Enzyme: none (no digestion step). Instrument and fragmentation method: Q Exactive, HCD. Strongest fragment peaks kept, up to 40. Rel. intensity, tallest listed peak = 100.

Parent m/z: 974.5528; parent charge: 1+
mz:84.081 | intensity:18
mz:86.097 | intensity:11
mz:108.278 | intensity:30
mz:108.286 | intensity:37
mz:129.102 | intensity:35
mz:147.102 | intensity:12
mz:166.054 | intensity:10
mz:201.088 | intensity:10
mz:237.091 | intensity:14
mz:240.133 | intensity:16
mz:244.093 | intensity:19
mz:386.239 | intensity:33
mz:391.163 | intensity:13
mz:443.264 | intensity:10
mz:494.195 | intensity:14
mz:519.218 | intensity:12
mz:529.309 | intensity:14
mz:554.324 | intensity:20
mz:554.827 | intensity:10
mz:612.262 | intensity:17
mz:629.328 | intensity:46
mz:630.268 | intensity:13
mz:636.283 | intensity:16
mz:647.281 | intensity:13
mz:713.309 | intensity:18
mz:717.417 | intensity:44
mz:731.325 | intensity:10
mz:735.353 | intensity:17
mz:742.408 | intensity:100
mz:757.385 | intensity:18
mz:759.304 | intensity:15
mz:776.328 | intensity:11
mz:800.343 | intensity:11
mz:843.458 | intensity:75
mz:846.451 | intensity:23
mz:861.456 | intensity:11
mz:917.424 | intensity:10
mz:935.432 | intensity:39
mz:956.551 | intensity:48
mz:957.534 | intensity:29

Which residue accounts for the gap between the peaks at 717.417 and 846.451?
Observed 129.034, residue mass 129.043, matched to glutamate (E).

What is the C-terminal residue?
Leucine or isoleucine [L/I].

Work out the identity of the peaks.
717.417 → y7
846.451 → y8 +E
386.239 → b3 +KEK
443.264 → b4 +G
629.328 → b6 +GE
742.408 → b7 +L
843.458 → b8 +T
956.551 → precursor-H2O
957.534 → precursor-NH3
244.093 → int. GGE
84.081 → imm K-NH3
86.097 → imm L/I

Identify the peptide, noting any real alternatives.
KEKGGELTL (0.99)